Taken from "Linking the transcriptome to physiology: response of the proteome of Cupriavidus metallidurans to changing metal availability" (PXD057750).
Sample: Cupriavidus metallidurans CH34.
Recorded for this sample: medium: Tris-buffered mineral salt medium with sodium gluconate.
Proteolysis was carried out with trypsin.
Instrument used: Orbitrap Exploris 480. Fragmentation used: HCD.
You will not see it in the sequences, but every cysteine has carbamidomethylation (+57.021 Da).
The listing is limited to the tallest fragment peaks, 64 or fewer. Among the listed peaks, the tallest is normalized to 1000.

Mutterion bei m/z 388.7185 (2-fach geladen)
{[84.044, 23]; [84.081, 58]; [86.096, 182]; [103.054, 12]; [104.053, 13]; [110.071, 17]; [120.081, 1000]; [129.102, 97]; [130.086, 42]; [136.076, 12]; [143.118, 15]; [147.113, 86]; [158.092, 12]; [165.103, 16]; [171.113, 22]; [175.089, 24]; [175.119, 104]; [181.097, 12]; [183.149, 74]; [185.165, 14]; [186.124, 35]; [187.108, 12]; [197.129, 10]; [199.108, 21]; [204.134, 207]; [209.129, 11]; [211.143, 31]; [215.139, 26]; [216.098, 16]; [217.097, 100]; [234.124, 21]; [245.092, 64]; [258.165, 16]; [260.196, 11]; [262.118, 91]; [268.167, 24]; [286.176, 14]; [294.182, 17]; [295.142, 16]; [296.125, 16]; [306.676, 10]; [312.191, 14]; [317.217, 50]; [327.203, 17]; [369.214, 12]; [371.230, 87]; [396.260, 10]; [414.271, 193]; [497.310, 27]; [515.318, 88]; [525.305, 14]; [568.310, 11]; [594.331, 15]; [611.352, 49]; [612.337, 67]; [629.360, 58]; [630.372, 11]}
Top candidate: FNTPIGK
Confidence: confident
Close rivals: none close
Mods: none | Calculated mass: 775.4228 Da | Error: -0.5 ppm | Share of listed intensity explained: 82% | Cleavages seen: 6 of 6 | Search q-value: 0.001 | Protein match: Leucine/isoleucine/valine transporter subunit, periplasmic-binding component of ABC superfamily (livK1, Q1LKG9) | Specificity: one end was not made by the enzyme | Residues the ladder does not order: none
Ions assigned:
mz,ion
84.081,imm(K-NH3)
86.096,imm(L/I)
120.081,imm(F)
129.102,y1-H2O
130.086,y1-NH3
143.118,IG-CO internal
147.113,y1
171.113,IG internal
181.097,TP-H2O internal
183.149,PI-CO internal
186.124,y2-H2O
187.108,y2-NH3
199.108,TP internal
204.134,y2
211.143,PI internal
216.098,NT internal
234.124,a2
245.092,b2-NH3
258.165,y5(2+)
262.118,b2
268.167,PIG internal
294.182,TPI-H2O internal
312.191,TPI internal
317.217,y3
369.214,TPIG internal
396.260,y4-H2O
414.271,y4
497.310,y5-H2O
515.318,y5
611.352,y6-H2O
612.337,y6-NH3
629.360,y6